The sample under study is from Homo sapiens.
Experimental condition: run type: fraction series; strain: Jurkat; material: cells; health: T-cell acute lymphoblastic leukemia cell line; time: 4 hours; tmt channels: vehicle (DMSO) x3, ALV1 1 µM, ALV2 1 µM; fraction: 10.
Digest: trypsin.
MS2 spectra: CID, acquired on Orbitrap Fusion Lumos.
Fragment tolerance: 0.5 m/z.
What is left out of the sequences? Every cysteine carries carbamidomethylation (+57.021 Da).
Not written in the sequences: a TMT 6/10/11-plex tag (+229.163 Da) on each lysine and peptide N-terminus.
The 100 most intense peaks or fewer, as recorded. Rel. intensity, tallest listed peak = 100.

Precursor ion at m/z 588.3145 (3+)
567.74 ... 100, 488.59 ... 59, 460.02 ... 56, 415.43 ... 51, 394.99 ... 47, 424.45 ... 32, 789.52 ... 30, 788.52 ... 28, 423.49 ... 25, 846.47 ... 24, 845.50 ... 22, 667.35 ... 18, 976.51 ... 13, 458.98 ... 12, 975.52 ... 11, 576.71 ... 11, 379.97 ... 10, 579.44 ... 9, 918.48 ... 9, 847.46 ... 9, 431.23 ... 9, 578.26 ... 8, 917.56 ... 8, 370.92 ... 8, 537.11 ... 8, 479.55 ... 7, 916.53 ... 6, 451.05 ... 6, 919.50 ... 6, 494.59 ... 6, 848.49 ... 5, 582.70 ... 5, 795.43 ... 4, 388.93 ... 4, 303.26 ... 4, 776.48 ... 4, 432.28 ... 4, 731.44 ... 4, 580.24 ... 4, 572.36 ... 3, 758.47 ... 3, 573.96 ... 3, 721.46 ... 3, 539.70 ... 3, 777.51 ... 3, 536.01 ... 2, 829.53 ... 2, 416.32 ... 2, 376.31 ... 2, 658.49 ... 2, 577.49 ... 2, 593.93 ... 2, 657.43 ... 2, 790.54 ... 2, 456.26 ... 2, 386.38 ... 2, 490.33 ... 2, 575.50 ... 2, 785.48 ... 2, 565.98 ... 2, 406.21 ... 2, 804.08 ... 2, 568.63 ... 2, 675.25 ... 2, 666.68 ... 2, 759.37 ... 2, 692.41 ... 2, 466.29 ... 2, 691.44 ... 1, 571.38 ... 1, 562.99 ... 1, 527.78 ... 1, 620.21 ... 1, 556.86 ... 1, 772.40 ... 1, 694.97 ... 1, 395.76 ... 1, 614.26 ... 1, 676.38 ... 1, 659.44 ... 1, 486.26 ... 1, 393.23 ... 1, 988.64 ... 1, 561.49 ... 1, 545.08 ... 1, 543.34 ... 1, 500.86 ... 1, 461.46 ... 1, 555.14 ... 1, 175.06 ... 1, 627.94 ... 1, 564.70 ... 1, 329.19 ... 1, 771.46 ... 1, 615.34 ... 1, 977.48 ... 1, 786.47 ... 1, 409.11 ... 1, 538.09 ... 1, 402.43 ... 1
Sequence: TGADTTAAGPLFQQR
Confidence: near certain
Modified residues: only the fixed ones
Calculated monoisotopic mass: 1761.9213 Da
Backbone bonds with an ion: 6 of 14
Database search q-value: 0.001
Protein: Polyglutamine-binding protein 1 (PQBP1, O60828)
Protein's organism: Homo sapiens
Precursor neutral mass: 1761.922 Da
Order not shown by the fragments: T1-T6, P10-L11, Q13-R15
Ion assignments:
y6^2 394.99
b7-H2O^2 415.43
y7^2 423.49
b7^2 424.45
y3 431.23
y8^2 458.98
b8^2 460.02
b9^2 488.59
y4 578.26
b5-H2O 657.43
b12^2 667.35
b6-H2O 758.47
b6-H2O iso1 759.37
b6 776.48
y6 788.52
y7 845.50
y8 916.53
b8 918.48
b8 iso1 919.50
b9 975.52